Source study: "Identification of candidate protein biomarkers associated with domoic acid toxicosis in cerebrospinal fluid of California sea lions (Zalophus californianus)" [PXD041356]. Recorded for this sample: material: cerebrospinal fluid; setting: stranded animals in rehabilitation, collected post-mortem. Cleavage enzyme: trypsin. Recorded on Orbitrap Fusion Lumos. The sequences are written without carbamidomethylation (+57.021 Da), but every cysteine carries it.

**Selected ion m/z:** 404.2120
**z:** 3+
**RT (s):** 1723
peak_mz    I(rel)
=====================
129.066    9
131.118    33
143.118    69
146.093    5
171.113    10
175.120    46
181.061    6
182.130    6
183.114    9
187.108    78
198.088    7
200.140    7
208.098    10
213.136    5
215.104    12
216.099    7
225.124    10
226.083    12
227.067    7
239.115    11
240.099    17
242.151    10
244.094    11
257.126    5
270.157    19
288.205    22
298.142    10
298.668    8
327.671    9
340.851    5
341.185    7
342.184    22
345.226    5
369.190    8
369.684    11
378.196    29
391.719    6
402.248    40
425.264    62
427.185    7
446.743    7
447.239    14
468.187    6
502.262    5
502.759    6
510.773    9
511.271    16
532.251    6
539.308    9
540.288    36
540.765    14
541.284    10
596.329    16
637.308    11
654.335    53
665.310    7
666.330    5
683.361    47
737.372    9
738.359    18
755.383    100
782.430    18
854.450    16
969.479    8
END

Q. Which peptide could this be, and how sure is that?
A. LQDVTNDHIR
How sure: 0.99

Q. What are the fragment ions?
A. y1 at 175.120, int(DV-CO) at 187.108, int(TN-H2O) at 198.088, y3++ at 213.136, int(DV) at 215.104, int(TN) at 216.099, b2-NH3 at 225.124, b2 at 242.151, int(QD) at 244.094, y2 at 288.205, y5++ at 327.671, y6-H2O++ at 369.190, y6-NH3++ at 369.684, y6++ at 378.196, y3 at 425.264, int(TNDH) at 468.187, y4 at 540.288, y9-NH3++ at 540.765, y5-NH3 at 637.308, y5 at 654.335, y6-H2O at 737.372, y6-NH3 at 738.359, y6 at 755.383, y7 at 854.450, y8 at 969.479
Probably mixed in: GLQQVSGHGGLR/3 at m/z 403.56, with b2 at 171.113, y3 at 345.226, y4 at 402.248, y5 at 539.308, y6 at 596.329, y7 at 683.361, y8 at 782.430